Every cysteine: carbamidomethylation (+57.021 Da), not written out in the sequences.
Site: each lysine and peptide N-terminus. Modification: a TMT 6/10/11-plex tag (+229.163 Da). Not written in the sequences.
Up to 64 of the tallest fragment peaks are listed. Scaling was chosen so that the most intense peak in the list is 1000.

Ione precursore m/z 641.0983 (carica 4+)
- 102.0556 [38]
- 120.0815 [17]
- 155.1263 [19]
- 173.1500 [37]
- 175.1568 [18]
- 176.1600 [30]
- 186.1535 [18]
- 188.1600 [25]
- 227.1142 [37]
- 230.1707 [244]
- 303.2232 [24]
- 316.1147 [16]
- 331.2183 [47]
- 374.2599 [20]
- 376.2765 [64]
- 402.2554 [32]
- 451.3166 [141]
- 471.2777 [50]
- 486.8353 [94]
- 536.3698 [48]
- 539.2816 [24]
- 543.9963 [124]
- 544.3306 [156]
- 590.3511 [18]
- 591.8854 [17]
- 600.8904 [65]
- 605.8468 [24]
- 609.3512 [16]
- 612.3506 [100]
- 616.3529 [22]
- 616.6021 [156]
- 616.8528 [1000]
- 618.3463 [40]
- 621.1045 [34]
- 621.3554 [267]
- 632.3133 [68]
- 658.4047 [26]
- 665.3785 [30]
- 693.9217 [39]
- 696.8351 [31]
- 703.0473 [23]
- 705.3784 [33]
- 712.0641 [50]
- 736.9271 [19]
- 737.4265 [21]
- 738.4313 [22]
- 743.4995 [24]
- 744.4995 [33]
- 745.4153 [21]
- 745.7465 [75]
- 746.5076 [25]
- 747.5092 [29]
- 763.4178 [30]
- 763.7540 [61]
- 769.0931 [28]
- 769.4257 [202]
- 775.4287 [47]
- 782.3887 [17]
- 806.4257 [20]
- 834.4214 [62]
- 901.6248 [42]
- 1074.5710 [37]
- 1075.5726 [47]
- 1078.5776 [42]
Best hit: TAS[+79.9663]FSESRADEVAPAKK, 90%; alternatively TASFS[+79.9663]ESRADEVAPAKK, 5%
Formula: C100[13C]12H185N25[15N]3O37P
Calculated monoisotopic mass: 2560.3507 Da
Precursor mass error: +5.2 ppm
Matched intensity: 40%
Backbone bonds with an ion: 10 of 16
Protein match: ATP-citrate synthase (Acly, Q91V92)
Protein positions: 453-469
Organism: Mus musculus
Order not fixed by the main ion series: S3-E6, S7-R8, P14-K16
Assigned peaks (first sequence): y1 = 376.2765, y4 = 901.6248, y4++ = 451.3166, y5++ = 486.8353, y6++ = 536.3698, y7++ = 600.8904, y8++ = 658.4047, y9++ = 693.9217, y11+++ = 543.9963, b1 = 331.2183, b2 = 402.2554, y7-H2O++ = 591.8854, b3-H3PO4 = 471.2777, b4-H3PO4 = 618.3463, b5-H3PO4 = 705.3784, b6-H3PO4 = 834.4214, b8-H3PO4++ = 539.2816, b10-H3PO4++ = 632.3133, b11-H3PO4++ = 696.8351, a1 = 303.2232, a2 = 374.2599, parent-H3PO4++++ = 616.6021, int ADE = 316.1147, immonium E = 102.0556, immonium F = 120.0815, tag ion = 230.1707, y11+++ M+1 = 544.3306

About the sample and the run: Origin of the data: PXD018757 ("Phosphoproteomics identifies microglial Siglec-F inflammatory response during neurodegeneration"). This one is from Mus musculus. The sample: method: TMT labelled, phosphopeptide enrichment, LC-MS/MS. Digest: trypsin. Fragmentation was done with HCD.